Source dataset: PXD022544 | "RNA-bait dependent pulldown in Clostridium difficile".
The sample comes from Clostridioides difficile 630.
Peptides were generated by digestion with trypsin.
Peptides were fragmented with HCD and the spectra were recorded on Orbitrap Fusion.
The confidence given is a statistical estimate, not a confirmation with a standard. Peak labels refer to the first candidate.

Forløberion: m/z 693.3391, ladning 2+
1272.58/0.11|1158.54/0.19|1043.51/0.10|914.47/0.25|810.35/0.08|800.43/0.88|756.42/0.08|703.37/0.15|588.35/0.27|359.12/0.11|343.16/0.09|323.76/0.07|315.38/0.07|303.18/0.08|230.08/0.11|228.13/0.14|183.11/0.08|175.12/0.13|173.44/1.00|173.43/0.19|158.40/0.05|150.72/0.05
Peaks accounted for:
175.12 y1
228.13 b2
230.08 int(ND)
303.18 y2
343.16 b3
588.35 y5
703.37 y6
800.43 y7
914.47 y8
1043.51 y9
1158.54 y10
1272.58 y11
Proposed peptides:
1. INDENPDTAIQR (confidence 0.99)
Modifications: none; Error: +3.9 ppm; Explained intensity: 58%; Bonds covered: 9 of 11; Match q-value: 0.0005; Precursor neutral mass: 1384.664 Da; Stretches of unproven order: T8-I10